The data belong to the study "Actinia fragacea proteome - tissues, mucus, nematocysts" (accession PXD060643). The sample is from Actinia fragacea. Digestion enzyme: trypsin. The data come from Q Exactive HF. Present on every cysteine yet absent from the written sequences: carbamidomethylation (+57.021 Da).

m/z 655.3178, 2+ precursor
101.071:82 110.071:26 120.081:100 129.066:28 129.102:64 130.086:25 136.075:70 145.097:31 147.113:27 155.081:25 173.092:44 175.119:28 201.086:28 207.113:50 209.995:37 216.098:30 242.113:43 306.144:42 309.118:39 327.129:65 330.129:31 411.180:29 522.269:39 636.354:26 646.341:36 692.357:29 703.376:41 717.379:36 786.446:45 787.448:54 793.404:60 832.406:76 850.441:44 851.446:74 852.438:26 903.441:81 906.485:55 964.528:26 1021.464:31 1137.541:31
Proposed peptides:
* ATSFADAAADLEK (near certain)
Elemental formula: C56H88N14O22 | Cleavages seen: 6 of 12 | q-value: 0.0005 | Specificity: one end was not made by the enzyme
Ion assignments:
147.113: y1+ +K
646.341: y6+
717.379: y7+ +A
832.406: y8+ +D
903.441: y9+ +A
1137.541: y11+ +SF
173.092: b2+ +AT
129.102: y1-H2O+
130.086: y1-NH3+
155.081: b2-H2O+
242.113: b3-H2O+
145.097: a2+
306.144: int(SFA)
120.081: imm F